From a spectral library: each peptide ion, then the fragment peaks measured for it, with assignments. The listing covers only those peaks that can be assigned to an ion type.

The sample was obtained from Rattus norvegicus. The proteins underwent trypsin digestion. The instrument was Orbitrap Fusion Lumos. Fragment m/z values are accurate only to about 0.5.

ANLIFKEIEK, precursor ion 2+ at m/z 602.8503
186.18;172 "b2"
299.19;390 "b3"
510.47;566 "y8++"
518.39;305 "y4"
567.49;317 "y9++"
646.49;252 "y5"
793.53;999 "y6"
794.61;343 "y6 M+1"
906.59;622 "y7"
907.60;244 "y7 M+1"
1058.62;220 "b9"
Est. probability: 99%